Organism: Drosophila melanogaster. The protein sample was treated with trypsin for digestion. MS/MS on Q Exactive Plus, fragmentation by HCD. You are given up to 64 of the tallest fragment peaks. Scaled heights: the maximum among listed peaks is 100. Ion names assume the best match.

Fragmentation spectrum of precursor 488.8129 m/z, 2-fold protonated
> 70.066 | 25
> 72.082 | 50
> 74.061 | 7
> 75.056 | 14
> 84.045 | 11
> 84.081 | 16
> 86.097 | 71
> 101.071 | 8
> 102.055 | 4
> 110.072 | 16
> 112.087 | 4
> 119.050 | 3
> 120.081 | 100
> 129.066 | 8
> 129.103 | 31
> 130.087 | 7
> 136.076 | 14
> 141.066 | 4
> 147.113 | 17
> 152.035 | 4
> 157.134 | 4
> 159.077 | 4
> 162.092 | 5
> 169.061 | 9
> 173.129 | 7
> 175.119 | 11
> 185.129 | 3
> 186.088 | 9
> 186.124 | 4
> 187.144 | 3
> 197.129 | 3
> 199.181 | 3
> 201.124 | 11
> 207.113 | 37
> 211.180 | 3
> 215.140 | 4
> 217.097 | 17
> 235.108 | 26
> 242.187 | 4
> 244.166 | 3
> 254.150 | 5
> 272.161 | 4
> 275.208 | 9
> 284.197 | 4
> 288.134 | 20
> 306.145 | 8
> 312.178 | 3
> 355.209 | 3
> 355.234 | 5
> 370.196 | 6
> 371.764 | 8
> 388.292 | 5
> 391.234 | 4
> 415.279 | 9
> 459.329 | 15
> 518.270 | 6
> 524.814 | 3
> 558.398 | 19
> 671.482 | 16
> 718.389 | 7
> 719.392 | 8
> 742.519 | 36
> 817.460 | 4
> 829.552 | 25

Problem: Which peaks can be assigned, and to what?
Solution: immonium V = 72.082 | immonium K-NH3 = 84.081 | immonium L/I = 86.097 | immonium F = 120.081 | y1-H2O = 129.103 | y1-NH3 = 130.087 | int. SA-H2O = 141.066 | y1 = 147.113 | int. AL-CO = 157.134 | int. SA = 159.077 | int. AL = 185.129 | a2 = 207.113 | b2-H2O = 217.097 | b2 = 235.108 | int. LK = 242.187 | int. SAL-H2O = 254.150 | int. SAL = 272.161 | y2 = 275.208 | int. ALV = 284.197 | b3-H2O = 288.134 | b3 = 306.145 | int. ALVA = 355.234 | y7++ = 371.764 | y3 = 388.292 | y8++ = 415.279 | y4 = 459.329 | y5 = 558.398 | y6 = 671.482 | y7 = 742.519 | y8 = 829.552

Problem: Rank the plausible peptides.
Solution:
  FSALVALKK - 99%

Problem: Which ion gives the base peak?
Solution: That's immonium F at m/z 120.081, in other words the immonium ion of phenylalanine.

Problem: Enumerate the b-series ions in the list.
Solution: b2 and b3.

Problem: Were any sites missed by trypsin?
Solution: It contains 1, located after K8.

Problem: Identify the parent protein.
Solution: Zinc finger protein su(Hw) (su(Hw), P08970), residues 450 to 458.